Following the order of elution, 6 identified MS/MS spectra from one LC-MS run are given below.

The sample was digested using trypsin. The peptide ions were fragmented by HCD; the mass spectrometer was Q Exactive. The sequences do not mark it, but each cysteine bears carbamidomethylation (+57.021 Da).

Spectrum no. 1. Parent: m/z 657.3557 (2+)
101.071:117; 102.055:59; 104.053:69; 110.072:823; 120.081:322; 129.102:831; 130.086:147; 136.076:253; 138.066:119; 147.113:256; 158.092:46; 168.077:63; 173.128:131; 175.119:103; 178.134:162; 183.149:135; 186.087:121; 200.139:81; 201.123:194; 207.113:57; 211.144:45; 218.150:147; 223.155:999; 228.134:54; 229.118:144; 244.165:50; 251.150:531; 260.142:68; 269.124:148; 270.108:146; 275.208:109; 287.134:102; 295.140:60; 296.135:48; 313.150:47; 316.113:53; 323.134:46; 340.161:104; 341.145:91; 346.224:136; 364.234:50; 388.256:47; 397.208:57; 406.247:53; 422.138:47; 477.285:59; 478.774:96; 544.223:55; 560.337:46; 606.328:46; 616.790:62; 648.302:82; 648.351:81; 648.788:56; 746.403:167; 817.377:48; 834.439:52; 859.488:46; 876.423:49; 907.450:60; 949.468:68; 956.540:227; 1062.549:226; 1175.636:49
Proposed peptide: HIIDIDEAMKK isolated at M+1
Probability correct: 99%
Other contenders: none close
Bond coverage: 9 of 10
Order taken from the database: I5-D6
Marked peaks: {"102.055": "immonium E", "104.053": "immonium M", "110.072": "immonium H", "129.102": "y1-H2O", "130.086": "y1-NH3", "147.113": "y1", "201.123": "int(ID-CO)", "223.155": "a2", "229.118": "int(ID)", "251.150": "b2", "260.142": "int(MK)", "275.208": "y2", "316.113": "int(DEA)", "346.224": "b3-H2O", "364.234": "b3", "406.247": "y3", "477.285": "y4", "606.328": "y5", "834.439": "y7", "907.450": "b8", "949.468": "y8", "1062.549": "y9", "1175.636": "y10"}

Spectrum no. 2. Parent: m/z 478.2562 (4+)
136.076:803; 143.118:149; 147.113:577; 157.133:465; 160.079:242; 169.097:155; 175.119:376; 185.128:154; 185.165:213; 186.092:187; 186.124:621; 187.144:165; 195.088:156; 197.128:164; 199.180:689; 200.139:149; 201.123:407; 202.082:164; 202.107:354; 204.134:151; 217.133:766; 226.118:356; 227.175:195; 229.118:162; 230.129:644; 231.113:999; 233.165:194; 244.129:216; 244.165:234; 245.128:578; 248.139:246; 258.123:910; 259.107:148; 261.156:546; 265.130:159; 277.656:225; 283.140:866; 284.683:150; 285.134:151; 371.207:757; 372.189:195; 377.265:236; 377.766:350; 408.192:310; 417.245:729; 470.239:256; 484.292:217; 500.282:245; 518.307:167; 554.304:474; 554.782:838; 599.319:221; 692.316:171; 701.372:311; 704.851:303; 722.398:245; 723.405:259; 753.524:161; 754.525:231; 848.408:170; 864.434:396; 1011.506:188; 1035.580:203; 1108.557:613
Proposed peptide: QFLIN(+0.98)GKPFYFHGVNK
Probability correct: 90%
Other contenders: none close
Error: +3.7 ppm
Bond coverage: 9 of 15
Order taken from the database: Q1-I4, N5-K7, G13-V14
Marked peaks: {"136.076": "immonium Y", "147.113": "y1", "186.124": "int(GK)", "195.088": "int(HG)", "199.180": "int(LI-CO)", "201.123": "int(IN(+0.98)-CO)", "217.133": "int(PF-CO)", "227.175": "int(LI)", "229.118": "int(IN(+0.98))", "244.129": "y2-NH3", "245.128": "int(PF)", "248.139": "a2", "258.123": "b2-H2O", "259.107": "b2-NH3", "261.156": "y2", "277.656": "y5 2+", "285.134": "int(FH)", "371.207": "b3-H2O", "372.189": "b3-NH3", "408.192": "int(PFY)", "417.245": "y4", "470.239": "y12 3+", "484.292": "b4-H2O", "554.304": "y5", "554.782": "y9 2+", "599.319": "b5-H2O", "692.316": "int(PFYFH)", "701.372": "y6", "704.851": "y12 2+", "864.434": "y7", "1011.506": "y8", "1108.557": "y9"}

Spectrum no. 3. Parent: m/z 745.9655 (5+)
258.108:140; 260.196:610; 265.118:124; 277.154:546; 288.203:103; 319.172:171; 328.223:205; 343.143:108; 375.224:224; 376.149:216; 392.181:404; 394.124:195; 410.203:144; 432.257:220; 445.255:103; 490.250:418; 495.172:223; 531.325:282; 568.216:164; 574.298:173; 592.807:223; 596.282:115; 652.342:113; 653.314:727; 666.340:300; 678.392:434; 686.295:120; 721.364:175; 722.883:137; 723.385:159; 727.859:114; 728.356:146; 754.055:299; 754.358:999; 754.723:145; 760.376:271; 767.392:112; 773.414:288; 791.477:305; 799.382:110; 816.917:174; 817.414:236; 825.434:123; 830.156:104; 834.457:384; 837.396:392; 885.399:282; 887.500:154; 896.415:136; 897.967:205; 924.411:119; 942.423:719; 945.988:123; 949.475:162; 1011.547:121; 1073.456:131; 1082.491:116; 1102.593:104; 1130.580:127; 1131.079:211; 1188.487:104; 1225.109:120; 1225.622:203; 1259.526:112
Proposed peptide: YLDPPLHEFLPTKDEDIKELAADMGMTYDDLK isolated at M+2
Probability correct: 90%
Other contenders: none close
Bond coverage: 13 of 31
Order taken from the database: Y1-L2, P4-L10, P11-A21, L31-K32
Marked peaks: {"258.108": "int(AAD)", "260.196": "y2", "277.154": "b2", "375.224": "y3", "392.181": "b3", "394.124": "int(YDD)", "445.255": "int(PPLH)", "490.250": "y4", "495.172": "int(TYDD)", "574.298": "int(PPLHE)", "653.314": "y5", "686.295": "int(PTKDED)", "721.364": "int(PPLHEF)", "754.358": "y6", "885.399": "y7", "924.411": "y8-H2O", "942.423": "y8", "1073.456": "y9", "1188.487": "y10", "1225.622": "b10", "1259.526": "y11"}

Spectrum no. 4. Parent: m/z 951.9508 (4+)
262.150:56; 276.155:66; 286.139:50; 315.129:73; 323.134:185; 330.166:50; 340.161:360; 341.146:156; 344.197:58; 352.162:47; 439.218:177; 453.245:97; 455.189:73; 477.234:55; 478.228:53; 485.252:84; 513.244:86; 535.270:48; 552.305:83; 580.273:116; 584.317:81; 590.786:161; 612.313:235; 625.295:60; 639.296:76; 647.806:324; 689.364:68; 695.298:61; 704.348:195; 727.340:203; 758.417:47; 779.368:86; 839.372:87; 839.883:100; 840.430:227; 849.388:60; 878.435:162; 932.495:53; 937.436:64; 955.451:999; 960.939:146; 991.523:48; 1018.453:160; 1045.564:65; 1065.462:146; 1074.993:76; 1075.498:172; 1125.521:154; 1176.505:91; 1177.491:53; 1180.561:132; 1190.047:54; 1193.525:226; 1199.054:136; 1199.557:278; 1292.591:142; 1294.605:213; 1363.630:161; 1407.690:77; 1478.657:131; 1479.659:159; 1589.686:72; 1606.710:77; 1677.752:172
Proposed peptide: FLDHVDIDPQNIFTLDGSVAQDAVQDTCHLYEK isolated at M+1
Probability correct: 99%
Other contenders: none close
Bond coverage: 24 of 32
Order taken from the database: F1-H4, P9-Q10, G17-V19, D26-T27, E32-K33
Marked peaks: {"276.155": "y2", "286.139": "int(LDG)", "315.129": "int(AQD)", "330.166": "int(TLD)", "340.161": "int(PQN)", "341.146": "int(DPQ)", "352.162": "int(DHV)", "439.218": "y3", "453.245": "int(PQNI)", "455.189": "int(DPQN)", "477.234": "int(FTLD)", "478.228": "b8 2+", "485.252": "a4", "513.244": "b4", "552.305": "y4", "584.317": "a5", "590.786": "b10 2+", "612.313": "b5", "639.296": "b11-NH3 2+", "647.806": "b11 2+", "689.364": "y5", "704.348": "b12 2+", "727.340": "b6", "839.372": "y14 2+", "840.430": "b7", "849.388": "y6", "937.436": "b8-H2O", "955.451": "b8", "960.939": "y17 2+", "1018.453": "y18 2+", "1065.462": "y8", "1074.993": "y19 2+", "1075.498": "y19 2+ isotope", "1125.521": "y20 2+", "1176.505": "y9-NH3", "1180.561": "b10", "1190.047": "y21-H2O 2+", "1193.525": "y9", "1199.054": "y21 2+", "1199.557": "y21 2+ isotope", "1292.591": "y10", "1294.605": "b11", "1363.630": "y11", "1407.690": "b12", "1478.657": "y12", "1479.659": "y12 isotope", "1589.686": "y13-NH3", "1606.710": "y13", "1677.752": "y14"}

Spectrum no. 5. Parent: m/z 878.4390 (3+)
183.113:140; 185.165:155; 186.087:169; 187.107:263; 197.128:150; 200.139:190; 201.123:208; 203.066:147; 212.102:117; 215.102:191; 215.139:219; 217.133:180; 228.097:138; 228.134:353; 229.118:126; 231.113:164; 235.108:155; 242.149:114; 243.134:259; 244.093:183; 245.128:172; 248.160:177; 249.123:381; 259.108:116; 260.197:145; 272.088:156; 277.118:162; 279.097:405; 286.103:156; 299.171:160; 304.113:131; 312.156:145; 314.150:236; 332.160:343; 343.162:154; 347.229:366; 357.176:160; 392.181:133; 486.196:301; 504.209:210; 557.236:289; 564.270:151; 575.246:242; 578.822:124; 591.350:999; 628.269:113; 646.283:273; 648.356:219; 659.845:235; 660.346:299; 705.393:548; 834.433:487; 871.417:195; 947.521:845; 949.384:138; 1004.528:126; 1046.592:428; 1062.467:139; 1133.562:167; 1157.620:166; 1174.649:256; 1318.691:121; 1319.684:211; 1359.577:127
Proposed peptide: EFSGTAASDTLYDVQVIENPFSIK isolated at M+2
Probability correct: 90%
Other contenders: none close
Bond coverage: 9 of 23
Order taken from the database: E1-F2, S3-V14, P20-F21, I23-K24
Marked peaks: {"183.113": "int(SI-H2O)", "187.107": "int(DV-CO)", "197.128": "int(TL-H2O)", "200.139": "int(VQ-CO)", "201.123": "int(SI)", "203.066": "int(SD)", "212.102": "int(NP)", "215.102": "int(DV)", "215.139": "int(TL)", "217.133": "int(PF-CO)", "228.134": "int(VQ)", "235.108": "int(FS)", "243.134": "int(IE)", "244.093": "int(EN)", "245.128": "int(PF)", "249.123": "a2", "259.108": "b2-H2O", "260.197": "y2", "277.118": "b2", "279.097": "int(YD)", "286.103": "int(SDT-H2O)", "304.113": "int(SDT)", "314.150": "int(PFS-H2O)", "332.160": "int(PFS)", "343.162": "int(DVQ)", "347.229": "y3", "357.176": "int(IEN)", "392.181": "int(LYD)", "504.209": "b5-H2O", "575.246": "b6-H2O", "578.822": "y10-H2O 2+", "591.350": "y5", "646.283": "b7-H2O", "705.393": "y6", "834.433": "y7", "947.521": "y8", "949.384": "b10-H2O", "1046.592": "y9", "1062.467": "b11-H2O", "1157.620": "y10-NH3", "1174.649": "y10"}

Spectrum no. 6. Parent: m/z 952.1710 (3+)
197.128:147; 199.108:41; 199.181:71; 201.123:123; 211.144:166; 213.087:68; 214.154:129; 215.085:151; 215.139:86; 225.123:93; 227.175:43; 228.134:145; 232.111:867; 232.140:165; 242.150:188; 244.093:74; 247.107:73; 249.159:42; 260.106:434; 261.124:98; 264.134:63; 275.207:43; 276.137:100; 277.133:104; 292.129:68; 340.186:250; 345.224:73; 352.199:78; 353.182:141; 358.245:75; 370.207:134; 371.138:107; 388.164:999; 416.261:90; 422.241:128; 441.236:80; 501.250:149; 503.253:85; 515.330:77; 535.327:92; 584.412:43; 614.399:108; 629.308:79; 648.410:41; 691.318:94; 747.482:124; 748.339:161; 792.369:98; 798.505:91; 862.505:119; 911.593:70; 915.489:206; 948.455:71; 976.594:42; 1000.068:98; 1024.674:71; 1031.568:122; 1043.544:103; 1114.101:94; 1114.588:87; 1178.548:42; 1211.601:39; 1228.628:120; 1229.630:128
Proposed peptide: CVQIQYPIETGSGFNALIDVLLM(+15.99)KK isolated at M+1
Probability correct: 90%
Other contenders: none close
Bond coverage: 11 of 24
Order taken from the database: C1-V2, P7-I18
Marked peaks: {"199.181": "int(LI-CO)", "211.144": "int(PI)", "214.154": "int(QI-CO)", "227.175": "int(LI)", "228.134": "int(VQ)", "232.111": "a2", "242.150": "int(QI)", "260.106": "b2", "261.124": "int(YP)", "264.134": "int(QY-CO)", "275.207": "y2", "276.137": "int(M(+15.99)K)", "292.129": "int(QY)", "340.186": "int(PIE)", "358.245": "y3-CH4SO", "370.207": "int(QIQ)", "371.138": "b3-NH3", "388.164": "b3", "422.241": "y3", "441.236": "int(PIET)", "501.250": "b4", "503.253": "int(YPIE)", "535.327": "y4", "584.412": "y5-CH4SO", "629.308": "b5", "648.410": "y5", "747.482": "y6", "792.369": "b6", "798.505": "y7-CH4SO", "862.505": "y7", "911.593": "y8-CH4SO", "1024.674": "y9-CH4SO", "1031.568": "y19 2+"}